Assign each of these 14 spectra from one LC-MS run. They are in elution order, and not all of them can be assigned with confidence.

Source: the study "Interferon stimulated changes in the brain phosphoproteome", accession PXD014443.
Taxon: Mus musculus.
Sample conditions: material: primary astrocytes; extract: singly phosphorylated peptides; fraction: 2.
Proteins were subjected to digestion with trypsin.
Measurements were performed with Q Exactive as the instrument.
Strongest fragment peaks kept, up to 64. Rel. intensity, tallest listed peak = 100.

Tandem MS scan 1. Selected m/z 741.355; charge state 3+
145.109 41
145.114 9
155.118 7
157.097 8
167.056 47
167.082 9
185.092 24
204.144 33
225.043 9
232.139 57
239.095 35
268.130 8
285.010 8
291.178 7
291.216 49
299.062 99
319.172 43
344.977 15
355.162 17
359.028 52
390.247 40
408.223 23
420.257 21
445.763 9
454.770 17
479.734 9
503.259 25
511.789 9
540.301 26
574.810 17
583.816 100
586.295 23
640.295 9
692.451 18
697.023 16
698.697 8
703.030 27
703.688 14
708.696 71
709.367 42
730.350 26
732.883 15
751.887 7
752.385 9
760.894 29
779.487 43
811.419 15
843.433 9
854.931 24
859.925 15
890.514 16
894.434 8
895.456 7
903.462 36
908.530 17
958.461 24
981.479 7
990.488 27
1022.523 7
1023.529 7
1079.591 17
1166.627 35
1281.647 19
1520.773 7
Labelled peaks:
- 291.22: y1
- 420.26: y2
- 692.45: y3
- 779.49: y4
- 390.25: y4 2+
- 908.53: y5
- 454.77: y5 2+
- 511.79: y6 2+
- 1079.59: y7
- 540.30: y7 2+
- 1166.63: y8
- 583.82: y8 2+
- 1281.65: y9
- 232.14: b1
- 319.17: b2
- 503.26: b4
- 890.51: y5-H2O
- 445.76: y5-H2O 2+
- 574.81: y8-H2O 2+
- 1520.77: y12-H3PO4
- 760.89: y12-H3PO4 2+
- 811.42: y13-H3PO4 2+
- 854.93: y14-H3PO4 2+
- 903.46: y15-H3PO4 2+
- 586.30: b5-H2O
- 730.35: b7-H3PO4
- 843.43: b8-H3PO4
- 958.46: b9-H3PO4
- 204.14: a1
- 291.18: a2
- 708.70: prec-H3PO4 3+
- 157.10: SP-CO internal
- 167.08: SP-H2O internal
- 185.09: SP internal
- 145.11: intact tag
What it could be:
* (+144.10)-SSPSTGS(+79.97)LDSGNESK(+144.10)EK(+144.10) (high)
* (+144.10)-SSPST(+79.97)GSLDSGNESK(+144.10)EK(+144.10) (very low)
Mods: an iTRAQ 4-plex tag on the N-terminus, phosphorylation on S7, an iTRAQ 4-plex tag on K15 and an iTRAQ 4-plex tag on K17
Theoretical neutral mass: 2221.0477 Da
Explained intensity: 63%
Backbone bonds with an ion: 12 of 16

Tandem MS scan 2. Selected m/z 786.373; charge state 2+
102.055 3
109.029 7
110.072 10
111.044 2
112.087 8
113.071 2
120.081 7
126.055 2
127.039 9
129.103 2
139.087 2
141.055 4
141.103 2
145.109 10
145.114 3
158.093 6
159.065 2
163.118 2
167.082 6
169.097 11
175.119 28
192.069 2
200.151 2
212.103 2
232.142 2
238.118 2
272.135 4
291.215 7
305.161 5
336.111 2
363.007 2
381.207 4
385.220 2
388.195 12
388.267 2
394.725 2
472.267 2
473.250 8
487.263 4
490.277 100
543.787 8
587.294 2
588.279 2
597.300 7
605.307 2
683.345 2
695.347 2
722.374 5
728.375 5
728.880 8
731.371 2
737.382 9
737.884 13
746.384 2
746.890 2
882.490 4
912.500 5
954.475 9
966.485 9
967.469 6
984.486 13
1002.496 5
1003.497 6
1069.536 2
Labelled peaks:
- 175.12: y1
- 490.28: y4
- 605.31: y5
- 381.21: y6 2+
- 543.79: y9 2+
- 232.14: b1
- 158.09: y1-NH3
- 305.16: y2-NH3
- 472.27: y4-H2O
- 473.25: y4-NH3
- 587.29: y5-H2O
- 588.28: y5-NH3
- 1069.54: y9-NH3
- 388.20: b3-H3PO4
- 984.49: b8-H3PO4
- 737.38: prec-H3PO4 2+
- 141.10: PA-CO internal
- 169.10: PA internal
- 272.14: DR internal
- 385.22: LDR internal
- 597.30: PLDRD internal
- 112.09: imm(R-NH3)
- 120.08: imm(F)
- 145.11: intact tag
- 737.88: prec-H3PO4 2+ iso1
What it could be:
* (+144.10)-SSS(+79.97)PLDRDPAFR (high)
* (+144.10)-SS(+79.97)SPLDRDPAFR (very low)
Mods: an iTRAQ 4-plex tag on the N-terminus and phosphorylation on S3
Theoretical neutral mass: 1570.7263 Da
Explained intensity: 63%
Backbone bonds with an ion: 6 of 11

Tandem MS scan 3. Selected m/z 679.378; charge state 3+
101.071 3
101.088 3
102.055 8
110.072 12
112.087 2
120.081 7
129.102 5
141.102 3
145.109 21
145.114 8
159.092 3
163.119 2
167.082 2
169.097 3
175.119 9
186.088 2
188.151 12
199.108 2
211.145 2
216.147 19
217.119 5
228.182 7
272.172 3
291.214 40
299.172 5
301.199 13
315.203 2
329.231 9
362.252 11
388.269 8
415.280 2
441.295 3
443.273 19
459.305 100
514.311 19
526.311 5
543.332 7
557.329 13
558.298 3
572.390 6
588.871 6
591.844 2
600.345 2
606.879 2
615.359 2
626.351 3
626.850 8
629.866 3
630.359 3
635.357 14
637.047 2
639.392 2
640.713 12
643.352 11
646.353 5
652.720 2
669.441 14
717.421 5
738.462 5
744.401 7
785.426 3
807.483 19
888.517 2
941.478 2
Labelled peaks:
- 291.21: y1
- 362.25: y2
- 459.31: y3
- 572.39: y4
- 669.44: y5
- 216.15: b1
- 329.23: b2
- 443.27: b3
- 514.31: b4
- 643.35: b5
- 744.40: b6
- 557.33: b8 2+
- 441.30: y3-H2O
- 738.46: y6-H3PO4
- 591.84: b9-H2O 2+
- 635.36: b10-H3PO4 2+
- 188.15: a1
- 415.28: a3
- 615.36: a5
- 141.10: PA-CO internal
- 169.10: PA internal
- 186.09: NA internal
- 199.11: TP internal
- 211.15: PL internal
- 299.17: LNA internal
- 600.35: ETPK(+144.10) internal
- 102.06: imm(E)
- 145.11: intact tag
What it could be:
* (+144.10)-ALNAETPK(+144.10)SS(+79.97)PLPAK(+144.10) (high)
* (+144.10)-ALNAETPK(+144.10)S(+79.97)SPLPAK(+144.10) (very low)
Mods: an iTRAQ 4-plex tag on the N-terminus, an iTRAQ 4-plex tag on K8, phosphorylation on S10 and an iTRAQ 4-plex tag on K15
Theoretical neutral mass: 2035.1080 Da
Explained intensity: 65%
Backbone bonds with an ion: 12 of 14

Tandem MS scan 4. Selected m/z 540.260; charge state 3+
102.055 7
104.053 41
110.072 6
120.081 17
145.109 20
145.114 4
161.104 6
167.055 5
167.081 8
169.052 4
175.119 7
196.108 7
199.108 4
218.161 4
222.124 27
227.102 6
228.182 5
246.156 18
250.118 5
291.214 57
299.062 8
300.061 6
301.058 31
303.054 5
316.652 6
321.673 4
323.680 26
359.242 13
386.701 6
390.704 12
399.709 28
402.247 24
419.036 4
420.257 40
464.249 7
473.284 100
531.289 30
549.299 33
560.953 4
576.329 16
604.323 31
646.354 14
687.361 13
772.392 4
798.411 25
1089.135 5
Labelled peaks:
- 291.21: y1
- 420.26: y2
- 549.30: y3
- 646.35: y4
- 323.68: y4 2+
- 246.16: b1
- 359.24: b2
- 473.28: b3
- 604.32: b4
- 402.25: y2-H2O
- 531.29: y3-H2O
- 687.36: b5-H2O
- 218.16: a1
- 576.33: a4
- 199.11: PE-CO internal
- 227.10: PE internal
- 102.06: imm(E)
- 104.05: imm(M)
- 145.11: intact tag
What it could be:
* (+144.10)-TLNMTTS(+79.97)PEEK(+144.10) (moderate)
* (+144.10)-TLNMT(+79.97)TSPEEK(+144.10) (very low)
* (+144.10)-TLNMTT(+79.97)SPEEK(+144.10) (very low)

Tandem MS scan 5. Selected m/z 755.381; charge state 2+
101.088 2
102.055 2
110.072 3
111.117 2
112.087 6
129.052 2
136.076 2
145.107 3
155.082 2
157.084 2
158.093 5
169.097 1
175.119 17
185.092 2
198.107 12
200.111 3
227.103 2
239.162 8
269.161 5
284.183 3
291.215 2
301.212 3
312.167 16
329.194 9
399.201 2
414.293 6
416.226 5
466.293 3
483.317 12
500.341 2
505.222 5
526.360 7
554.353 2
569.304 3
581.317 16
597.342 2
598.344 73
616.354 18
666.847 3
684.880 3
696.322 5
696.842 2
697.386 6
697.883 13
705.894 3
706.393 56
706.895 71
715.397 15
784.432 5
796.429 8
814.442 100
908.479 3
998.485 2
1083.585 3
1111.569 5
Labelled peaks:
- 175.12: y1
- 329.19: y3
- 416.23: y4
- 814.44: y8
- 301.21: b1
- 414.29: b2
- 696.32: b4
- 158.09: y1-NH3
- 312.17: y3-NH3
- 399.20: y4-NH3
- 796.43: y8-H2O
- 998.49: y10-H3PO4
- 1111.57: y11-H3PO4
- 483.32: b3-H3PO4
- 598.34: b4-H3PO4
- 1083.59: b9-H3PO4
- 706.39: prec-H3PO4 2+
- 155.08: PG internal
- 185.09: SP internal
- 112.09: imm(R-NH3)
- 706.90: prec-H3PO4 2+ iso1
What it could be:
* (+144.10)-RIS(+79.97)DPLTSSPGR (very high)
Mods: an iTRAQ 4-plex tag on the N-terminus and phosphorylation on S3
Theoretical neutral mass: 1508.7470 Da
Explained intensity: 71%
Backbone bonds with an ion: 6 of 11
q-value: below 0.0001

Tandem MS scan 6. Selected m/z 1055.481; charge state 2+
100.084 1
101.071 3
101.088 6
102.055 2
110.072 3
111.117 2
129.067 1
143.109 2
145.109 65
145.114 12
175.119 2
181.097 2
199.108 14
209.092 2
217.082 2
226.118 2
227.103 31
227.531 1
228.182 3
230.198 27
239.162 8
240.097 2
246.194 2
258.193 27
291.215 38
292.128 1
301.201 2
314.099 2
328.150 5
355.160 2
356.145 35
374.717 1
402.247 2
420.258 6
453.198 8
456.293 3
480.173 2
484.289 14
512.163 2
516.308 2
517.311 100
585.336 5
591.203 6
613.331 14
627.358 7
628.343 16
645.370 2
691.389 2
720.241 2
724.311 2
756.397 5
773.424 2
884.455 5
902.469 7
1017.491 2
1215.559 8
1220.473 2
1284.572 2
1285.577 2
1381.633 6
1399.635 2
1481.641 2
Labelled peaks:
- 291.22: y1
- 420.26: y2
- 517.31: y3
- 645.37: y4
- 773.42: y5
- 902.47: y6
- 1017.49: y7
- 258.19: b1
- 484.29: b3
- 613.33: b4
- 402.25: y2-H2O
- 627.36: y4-H2O
- 628.34: y4-NH3
- 756.40: y5-NH3
- 884.46: y6-H2O
- 1215.56: y9-H3PO4
- 1399.64: y11-H3PO4
- 230.20: a1
- 456.29: a3
- 585.34: a4
- 199.11: PE-CO internal
- 209.09: PE-H2O internal
- 226.12: QP internal
- 227.10: PE internal
- 355.16: QPE internal
- 356.15: PEE internal
- 453.20: PEEP internal
- 101.07: imm(Q)
- 102.06: imm(E)
- 145.11: intact tag
What it could be:
* (+144.10)-LPEEPSS(+79.97)EDEQQPEK(+144.10) (moderate)
* (+144.10)-LPEEPS(+79.97)SEDEQQPEK(+144.10) (very low)

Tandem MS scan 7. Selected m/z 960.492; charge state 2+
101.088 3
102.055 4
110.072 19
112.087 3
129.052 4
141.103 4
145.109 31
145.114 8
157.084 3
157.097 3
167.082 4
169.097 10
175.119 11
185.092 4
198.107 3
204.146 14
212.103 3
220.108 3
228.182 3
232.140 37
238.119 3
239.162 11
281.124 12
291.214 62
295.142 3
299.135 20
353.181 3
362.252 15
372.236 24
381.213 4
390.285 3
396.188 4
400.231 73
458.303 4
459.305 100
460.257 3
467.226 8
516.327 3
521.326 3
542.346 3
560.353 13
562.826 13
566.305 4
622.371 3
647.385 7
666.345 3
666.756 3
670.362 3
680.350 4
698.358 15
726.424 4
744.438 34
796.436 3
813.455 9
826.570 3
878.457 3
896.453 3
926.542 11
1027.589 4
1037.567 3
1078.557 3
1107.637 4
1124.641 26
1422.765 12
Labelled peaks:
- 291.21: y1
- 362.25: y2
- 459.31: y3
- 560.35: y4
- 647.39: y5
- 744.44: y6
- 232.14: b1
- 400.23: b3
- 698.36: b6
- 896.45: b8
- 542.35: y4-H2O
- 726.42: y6-H2O
- 813.46: y7-H3PO4
- 926.54: y8-H3PO4
- 1027.59: y9-H3PO4
- 1124.64: y10-H3PO4
- 562.83: y10-H3PO4 2+
- 1422.77: y13-H3PO4
- 566.31: b5-H2O
- 680.35: b6-H2O
- 878.46: b8-H2O
- 1078.56: b10-H3PO4
- 204.15: a1
- 372.24: a3
- 670.36: a6
- 141.10: PA-CO internal
- 157.10: PS-CO internal
- 167.08: PS-H2O internal
- 169.10: PA internal
- 185.09: PS internal
- 212.10: NP internal
- 281.12: PSN-H2O internal
- 299.14: PSN internal
- 353.18: PAPS internal
- 396.19: PSNP internal
- 467.23: PAPSN internal
- 145.11: intact tag
What it could be:
* (+144.10)-SPAPSNPTLS(+79.97)PSTPAK(+144.10) (very high)
Mods: an iTRAQ 4-plex tag on the N-terminus, phosphorylation on S10 and an iTRAQ 4-plex tag on K16
Theoretical neutral mass: 1918.9645 Da
Explained intensity: 83%
Backbone bonds with an ion: 10 of 15
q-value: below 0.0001

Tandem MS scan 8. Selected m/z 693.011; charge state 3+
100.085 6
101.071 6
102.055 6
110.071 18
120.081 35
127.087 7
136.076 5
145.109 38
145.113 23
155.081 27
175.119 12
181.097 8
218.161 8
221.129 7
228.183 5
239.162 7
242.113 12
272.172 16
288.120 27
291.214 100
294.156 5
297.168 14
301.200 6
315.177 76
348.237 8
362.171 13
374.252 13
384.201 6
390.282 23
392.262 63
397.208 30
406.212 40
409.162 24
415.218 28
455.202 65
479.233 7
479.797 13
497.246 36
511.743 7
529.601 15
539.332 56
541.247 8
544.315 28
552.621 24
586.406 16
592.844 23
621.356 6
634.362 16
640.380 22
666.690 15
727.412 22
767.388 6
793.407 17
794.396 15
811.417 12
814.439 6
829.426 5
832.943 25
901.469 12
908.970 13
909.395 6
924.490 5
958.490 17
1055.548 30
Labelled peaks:
- 291.21: y1
- 392.26: y2
- 539.33: y3
- 640.38: y4
- 727.41: y5
- 814.44: y6
- 901.47: y7
- 958.49: y8
- 1055.55: y9
- 832.94: y15 2+
- 362.17: b5 2+
- 909.40: b7
- 455.20: b7 2+
- 511.74: b8 2+
- 374.25: y2-H2O
- 315.18: b2-H3PO4
- 811.42: b7-H3PO4
- 406.21: b7-H3PO4 2+
- 794.40: b15-H3PO4 2+
- 218.16: a1
- 127.09: PG-CO internal
- 155.08: PG internal
- 242.11: PGS internal
- 397.21: ADLP internal
- 497.25: PGRAD internal
- 120.08: imm(F)
- 145.11: intact tag
What it could be:
* (+144.10)-TS(+79.97)PGRADLPGSSSTFTK(+144.10) (high)
* (+144.10)-T(+79.97)SPGRADLPGSSSTFTK(+144.10) (very low)
Mods: an iTRAQ 4-plex tag on the N-terminus, phosphorylation on S2 and an iTRAQ 4-plex tag on K17
Theoretical neutral mass: 2076.0132 Da
Explained intensity: 62%
Backbone bonds with an ion: 12 of 16
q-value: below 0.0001

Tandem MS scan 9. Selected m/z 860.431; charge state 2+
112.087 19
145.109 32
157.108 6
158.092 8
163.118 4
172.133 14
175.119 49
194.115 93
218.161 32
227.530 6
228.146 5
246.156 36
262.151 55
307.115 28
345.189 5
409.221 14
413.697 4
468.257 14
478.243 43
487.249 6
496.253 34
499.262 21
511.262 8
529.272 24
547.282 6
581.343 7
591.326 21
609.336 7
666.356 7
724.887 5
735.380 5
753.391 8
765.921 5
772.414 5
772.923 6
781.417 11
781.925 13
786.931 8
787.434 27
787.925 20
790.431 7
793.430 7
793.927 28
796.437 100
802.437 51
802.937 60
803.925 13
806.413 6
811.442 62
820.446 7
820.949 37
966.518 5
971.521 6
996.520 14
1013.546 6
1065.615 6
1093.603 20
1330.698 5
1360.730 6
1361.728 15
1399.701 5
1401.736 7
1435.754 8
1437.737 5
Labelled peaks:
- 175.12: y1
- 262.15: y2
- 246.16: b1
- 409.22: b2
- 496.25: b3
- 609.34: b4
- 666.36: b5
- 753.39: b6
- 1093.60: b9
- 157.11: y1-H2O
- 158.09: y1-NH3
- 345.19: y3-H3PO4
- 529.27: y5-H3PO4
- 1013.55: y10-H3PO4
- 478.24: b3-H2O
- 591.33: b4-H2O
- 735.38: b6-H2O
- 806.41: b7-H2O
- 1360.73: b12-H3PO4
- 218.16: a1
- 468.26: a3
- 581.34: a4
- 1065.62: a9
- 811.44: prec-H3PO4 2+
- 112.09: imm(R-NH3)
- 145.11: intact tag
What it could be:
* (+144.10)-TYSLGSALRPST(+79.97)SR (moderate)
* (+144.10)-TYSLGSALRPSTS(+79.97)R (very low)
* (+144.10)-TYSLGSALRPS(+79.97)TSR (very low)

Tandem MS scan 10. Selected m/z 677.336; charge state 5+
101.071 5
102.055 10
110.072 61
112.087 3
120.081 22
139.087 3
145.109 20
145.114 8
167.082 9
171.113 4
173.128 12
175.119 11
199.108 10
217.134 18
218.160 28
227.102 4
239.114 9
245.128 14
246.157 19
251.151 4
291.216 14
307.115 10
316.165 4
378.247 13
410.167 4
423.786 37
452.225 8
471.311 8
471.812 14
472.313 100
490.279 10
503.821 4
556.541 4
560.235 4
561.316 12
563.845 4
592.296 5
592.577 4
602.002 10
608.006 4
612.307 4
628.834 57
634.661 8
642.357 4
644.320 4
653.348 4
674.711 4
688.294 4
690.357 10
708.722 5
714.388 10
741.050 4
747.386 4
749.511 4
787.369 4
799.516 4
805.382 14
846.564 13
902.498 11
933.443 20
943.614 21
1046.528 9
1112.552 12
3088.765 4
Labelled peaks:
- 291.22: y1
- 378.25: y2
- 749.51: y4
- 846.56: y5
- 423.79: y5 2+
- 943.61: y6
- 472.31: y6 2+
- 246.16: b1
- 490.28: b3
- 561.32: b4
- 690.36: b5
- 805.38: b6
- 933.44: b7
- 1046.53: b8
- 592.30: b9 2+
- 563.85: y8-H3PO4 2+
- 787.37: b6-H2O
- 218.16: a1
- 199.11: PE-CO internal
- 217.13: PF-CO internal
- 227.10: PE internal
- 239.11: HT internal
- 245.13: PF internal
- 251.15: LH internal
- 316.17: PFA internal
- 560.24: PFAED internal
- 688.29: PFAEDQ internal
- 101.07: imm(Q)
- 102.06: imm(E)
- 110.07: imm(H)
- 112.09: imm(R-NH3)
- 120.08: imm(F)
- 145.11: intact tag
What it could be:
* (+144.10)-TPFAEDQLHTVPERS(+79.97)PENS(+79.97)PPVK(+144.10)SK(+144.10) (moderate)
* (+144.10)-TPFAEDQLHT(+79.97)VPERSPENS(+79.97)PPVK(+144.10)SK(+144.10) (very low)

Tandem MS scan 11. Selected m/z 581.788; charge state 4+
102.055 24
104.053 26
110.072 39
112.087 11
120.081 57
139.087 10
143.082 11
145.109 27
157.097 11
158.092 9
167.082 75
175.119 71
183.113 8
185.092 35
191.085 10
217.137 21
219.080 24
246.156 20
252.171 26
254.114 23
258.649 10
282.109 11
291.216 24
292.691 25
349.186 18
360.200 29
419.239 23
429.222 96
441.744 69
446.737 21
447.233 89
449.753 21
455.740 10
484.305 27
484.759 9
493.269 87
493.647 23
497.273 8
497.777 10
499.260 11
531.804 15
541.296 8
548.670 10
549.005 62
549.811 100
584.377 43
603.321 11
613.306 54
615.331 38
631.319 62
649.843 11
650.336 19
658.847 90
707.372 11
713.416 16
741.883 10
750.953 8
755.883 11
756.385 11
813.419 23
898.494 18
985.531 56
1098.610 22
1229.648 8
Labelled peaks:
- 175.12: y1
- 584.38: y3
- 292.69: y3 2+
- 713.42: y4
- 898.49: y6
- 449.75: y6 2+
- 985.53: y7
- 493.27: y7 2+
- 1098.61: y8
- 549.81: y8 2+
- 1229.65: y9
- 615.33: y9 2+
- 658.85: y10 2+
- 707.37: y11 2+
- 246.16: b1
- 360.20: b2
- 447.23: b3
- 631.32: b5
- 158.09: y1-NH3
- 484.76: y7-NH3 2+
- 541.30: y8-NH3 2+
- 649.84: y10-H2O 2+
- 650.34: y10-NH3 2+
- 741.88: y12-H3PO4 2+
- 429.22: b3-H2O
- 613.31: b5-H2O
- 813.42: b7-H3PO4
- 419.24: a3
- 603.32: a5
- 157.10: SP-CO internal
- 167.08: SP-H2O internal
- 185.09: SP internal
- 191.09: SM-CO internal
- 219.08: SM internal
- 102.06: imm(E)
- 104.05: imm(M)
- 110.07: imm(H)
- 112.09: imm(R-NH3)
- 145.11: intact tag
What it could be:
* (+144.10)-TNSPSIS(+79.97)PSMLSNAEHK(+144.10)R (very high)
Mods: an iTRAQ 4-plex tag on the N-terminus, phosphorylation on S7 and an iTRAQ 4-plex tag on K17
Theoretical neutral mass: 2323.1235 Da
Explained intensity: 73%
Backbone bonds with an ion: 13 of 17
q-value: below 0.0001

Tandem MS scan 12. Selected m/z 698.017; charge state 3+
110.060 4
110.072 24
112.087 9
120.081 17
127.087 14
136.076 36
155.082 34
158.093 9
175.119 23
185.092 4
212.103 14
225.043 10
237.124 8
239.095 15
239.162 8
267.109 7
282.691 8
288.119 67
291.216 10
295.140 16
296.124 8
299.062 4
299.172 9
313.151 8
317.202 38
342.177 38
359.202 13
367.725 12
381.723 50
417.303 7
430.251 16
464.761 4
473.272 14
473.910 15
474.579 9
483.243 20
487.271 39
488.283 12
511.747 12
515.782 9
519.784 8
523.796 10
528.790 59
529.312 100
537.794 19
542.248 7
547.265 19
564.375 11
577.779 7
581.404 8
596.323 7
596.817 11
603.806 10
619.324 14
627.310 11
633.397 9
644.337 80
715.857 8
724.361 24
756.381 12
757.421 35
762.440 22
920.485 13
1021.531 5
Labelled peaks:
- 175.12: y1
- 359.20: y3
- 529.31: y5
- 644.34: y6
- 757.42: y7
- 920.49: y8
- 1021.53: y9
- 417.30: b1
- 564.38: b2
- 282.69: b2 2+
- 158.09: y1-NH3
- 342.18: y3-NH3
- 627.31: y6-NH3
- 633.40: b3-H3PO4
- 317.20: b3-H3PO4 2+
- 762.44: b4-H3PO4
- 381.72: b4-H3PO4 2+
- 430.25: b5-H3PO4 2+
- 487.27: b6-H3PO4 2+
- 537.79: b7-H3PO4 2+
- 577.78: b7-H2O 2+
- 619.32: b8-H3PO4 2+
- 715.86: b9-H2O 2+
- 185.09: PS internal
- 212.10: PN internal
- 295.14: PNT-H2O internal
- 313.15: PNT internal
- 112.09: imm(R-NH3)
- 120.08: imm(F)
- 136.08: imm(Y)
What it could be:
* (+144.10)-K(+144.10)FS(+79.97)EPNTYIDGLPSR (very high)
Mods: an iTRAQ 4-plex tag on the N-terminus, an iTRAQ 4-plex tag on K1 and phosphorylation on S3
Theoretical neutral mass: 2091.0282 Da
Explained intensity: 57%
Backbone bonds with an ion: 9 of 14
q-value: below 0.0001

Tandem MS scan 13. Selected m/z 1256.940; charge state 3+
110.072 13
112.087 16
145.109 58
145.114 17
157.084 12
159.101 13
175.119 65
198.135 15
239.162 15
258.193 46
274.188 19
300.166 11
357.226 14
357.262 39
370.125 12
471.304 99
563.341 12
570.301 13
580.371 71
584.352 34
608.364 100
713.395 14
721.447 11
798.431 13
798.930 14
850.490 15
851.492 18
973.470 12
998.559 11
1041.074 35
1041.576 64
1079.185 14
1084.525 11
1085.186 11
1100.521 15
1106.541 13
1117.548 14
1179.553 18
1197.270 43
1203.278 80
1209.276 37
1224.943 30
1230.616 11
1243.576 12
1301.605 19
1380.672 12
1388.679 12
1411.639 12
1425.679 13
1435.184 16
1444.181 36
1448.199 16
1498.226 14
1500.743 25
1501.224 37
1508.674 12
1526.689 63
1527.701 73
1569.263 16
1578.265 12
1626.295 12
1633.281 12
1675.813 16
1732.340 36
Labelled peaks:
- 175.12: y1
- 274.19: y2
- 258.19: b1
- 357.26: b2
- 471.30: b3
- 608.36: b4
- 721.45: b5
- 850.49: b6
- 798.43: b11 2+
- 357.23: y3-CH4SO
- 584.35: y5-CH4SO
- 713.40: y6-CH4SO
- 1100.52: y9-CH4SO
- 1526.69: y13-CH4SO
- 1041.07: b15-H3PO4 2+
- 580.37: a4
- 110.07: imm(H)
- 112.09: imm(R-NH3)
- 145.11: intact tag
- 798.93: b11 2+ iso1
- 1041.58: b15-H3PO4 2+ iso1
- 1527.70: y13-CH4SO iso1
What it could be:
* (+144.10)-IVNHLEK(+144.10)ESQEFLRS(+79.97)PEAEEEEEQVM(+15.99)VR (high)
Mods: an iTRAQ 4-plex tag on the N-terminus, an iTRAQ 4-plex tag on K7, phosphorylation on S15 and oxidation on M26
Theoretical neutral mass: 3767.7957 Da
Explained intensity: 53%
Backbone bonds with an ion: 9 of 27

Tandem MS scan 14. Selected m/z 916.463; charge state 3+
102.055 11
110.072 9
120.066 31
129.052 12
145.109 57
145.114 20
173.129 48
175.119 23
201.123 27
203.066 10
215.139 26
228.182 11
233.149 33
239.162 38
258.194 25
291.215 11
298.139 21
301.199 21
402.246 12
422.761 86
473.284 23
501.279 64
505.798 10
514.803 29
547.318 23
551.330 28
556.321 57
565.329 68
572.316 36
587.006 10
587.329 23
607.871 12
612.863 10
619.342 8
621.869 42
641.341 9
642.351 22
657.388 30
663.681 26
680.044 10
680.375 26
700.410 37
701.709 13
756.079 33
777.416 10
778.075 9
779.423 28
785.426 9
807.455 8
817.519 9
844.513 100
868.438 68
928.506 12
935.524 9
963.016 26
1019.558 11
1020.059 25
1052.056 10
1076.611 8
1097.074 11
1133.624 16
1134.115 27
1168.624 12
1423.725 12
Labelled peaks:
- 120.07: y1
- 233.15: y2
- 258.19: b1
- 501.28: b3
- 572.32: b4
- 844.51: b5
- 422.76: b5 2+
- 514.80: b7 2+
- 565.33: b8 2+
- 621.87: b9 2+
- 657.39: b10 2+
- 102.06: y1-H2O
- 215.14: y2-H2O
- 505.80: b7-H2O 2+
- 556.32: b8-H2O 2+
- 612.86: b9-H2O 2+
- 473.28: a3
- 173.13: SL-CO internal
- 201.12: SL internal
- 203.07: DS internal
- 587.33: NEAK(+144.10) internal
- 145.11: intact tag
What it could be:
* (+144.10)-LNEAK(+144.10)PSTIATSM(+15.99)RDS(+79.97)LIDSLT (very low)
* (+144.10)-LNEAK(+144.10)PSTIATSM(+15.99)RDSLIDS(+79.97)LT (very low)
* (+144.10)-LNEAK(+144.10)PSTIATS(+79.97)M(+15.99)RDSLIDSLT (very low)
* (+144.10)-LNEAK(+144.10)PSTIAT(+79.97)SM(+15.99)RDSLIDSLT (very low)